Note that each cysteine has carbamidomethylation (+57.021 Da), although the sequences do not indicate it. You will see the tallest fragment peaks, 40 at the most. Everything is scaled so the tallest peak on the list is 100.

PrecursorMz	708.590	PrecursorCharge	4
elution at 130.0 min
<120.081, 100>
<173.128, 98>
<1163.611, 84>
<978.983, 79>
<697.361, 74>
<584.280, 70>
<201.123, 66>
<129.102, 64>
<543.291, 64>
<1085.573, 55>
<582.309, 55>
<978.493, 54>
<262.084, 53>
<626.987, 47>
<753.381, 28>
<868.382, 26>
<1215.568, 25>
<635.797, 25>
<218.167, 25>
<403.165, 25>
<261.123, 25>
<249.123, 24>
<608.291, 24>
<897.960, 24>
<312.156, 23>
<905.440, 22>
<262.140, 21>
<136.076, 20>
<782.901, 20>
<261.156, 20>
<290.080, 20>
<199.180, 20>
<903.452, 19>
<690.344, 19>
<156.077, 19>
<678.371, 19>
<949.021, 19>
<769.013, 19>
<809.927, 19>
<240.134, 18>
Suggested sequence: GSN(deam)TCELIFEDCKIPAANILGHENK, probability 80%; else GSNTCELIFEDCKIPAANILGHENK via the M+1 peak, probability 10%
The 1 Da shift has two readings: isotope or deamidation.
Source protein: Isovaleryl-CoA dehydrogenase, mitochondrial (IVD, P26440)
Protein positions: 250-274
Protein's organism: Homo sapiens
Peak annotations (best match):
<120.081, 100> [immonium F]
<173.128, 98> [?]
<1163.611, 84> [y11]
<978.983, 79> [?]
<697.361, 74> [y6]
<584.280, 70> [y5]
<201.123, 66> [?]
<129.102, 64> [y1-H2O]
<543.291, 64> [?]
<1085.573, 55> [?]
<582.309, 55> [y11++]
<978.493, 54> [y17++]
<262.084, 53> [?]
<626.987, 47> [?]
<753.381, 28> [?]
<868.382, 26> [?]
<1215.568, 25> [?]
<635.797, 25> [?]
<218.167, 25> [?]
<403.165, 25> [internal CEL]
<261.123, 25> [?]
<249.123, 24> [?]
<608.291, 24> [?]
<897.960, 24> [?]
<312.156, 23> [?]
<905.440, 22> [?]
<262.140, 21> [?]
<136.076, 20> [?]
<782.901, 20> [y14++]
<261.156, 20> [y2]
<290.080, 20> [?]
<199.180, 20> [?]
<903.452, 19> [?]
<690.344, 19> [y18+++]
<156.077, 19> [?]
<678.371, 19> [?]
<949.021, 19> [?]
<769.013, 19> [?]
<809.927, 19> [?]
<240.134, 18> [internal PAA]

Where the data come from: Sampled organism(s): Homo sapiens. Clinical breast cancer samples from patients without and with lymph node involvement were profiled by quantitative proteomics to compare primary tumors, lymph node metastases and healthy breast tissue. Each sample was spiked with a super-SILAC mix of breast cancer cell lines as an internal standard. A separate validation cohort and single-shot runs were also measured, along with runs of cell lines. Digestion enzyme: trypsin. The data were collected using HCD fragmentation.